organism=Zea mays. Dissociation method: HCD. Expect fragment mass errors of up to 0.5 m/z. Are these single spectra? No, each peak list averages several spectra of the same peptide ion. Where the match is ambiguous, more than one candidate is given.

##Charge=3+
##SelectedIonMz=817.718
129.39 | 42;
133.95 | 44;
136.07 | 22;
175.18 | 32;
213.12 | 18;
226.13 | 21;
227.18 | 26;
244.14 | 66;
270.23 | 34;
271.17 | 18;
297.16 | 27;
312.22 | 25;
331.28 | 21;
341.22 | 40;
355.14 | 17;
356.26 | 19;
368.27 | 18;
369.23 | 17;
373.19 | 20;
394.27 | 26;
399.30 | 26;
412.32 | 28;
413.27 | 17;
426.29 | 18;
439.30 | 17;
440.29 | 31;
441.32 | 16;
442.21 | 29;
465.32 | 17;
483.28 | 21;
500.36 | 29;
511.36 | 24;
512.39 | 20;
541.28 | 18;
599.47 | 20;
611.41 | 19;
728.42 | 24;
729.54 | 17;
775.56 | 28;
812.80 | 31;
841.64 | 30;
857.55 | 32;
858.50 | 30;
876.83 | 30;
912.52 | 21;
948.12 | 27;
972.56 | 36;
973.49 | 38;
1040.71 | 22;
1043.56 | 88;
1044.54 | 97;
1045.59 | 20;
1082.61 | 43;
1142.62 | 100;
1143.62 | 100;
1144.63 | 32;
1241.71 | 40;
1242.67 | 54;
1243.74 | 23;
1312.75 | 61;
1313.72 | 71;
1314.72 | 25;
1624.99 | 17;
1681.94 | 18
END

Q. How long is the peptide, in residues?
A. Number of residues: 25.

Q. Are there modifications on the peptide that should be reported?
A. Modifications to report: none.

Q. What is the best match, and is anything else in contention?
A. DQEGGAAAAGPDVAVVADEEVTSHR
ID confidence: confident, 99%

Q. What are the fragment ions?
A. y1 (175.18); y2 (312.22); y3 (399.30); y4 (500.36); y5 (599.47); y6 (728.42); y7 (857.55); y8 (972.56); y9 (1043.56); y10 (1142.62); y11 (1241.71); y12 (1312.75); y15^2 (812.80); y17^2 (876.83); b2 (244.14); b3 (373.19); y4-17 (483.28); b2-18 (226.13); b2-17 (227.18); b3-18 (355.14); b4-18 (412.32); b6-17 (541.28); b7-18 (611.41)

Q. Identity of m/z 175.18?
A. Identity of m/z 175.18: y1 - the last residue (R), charge 1+.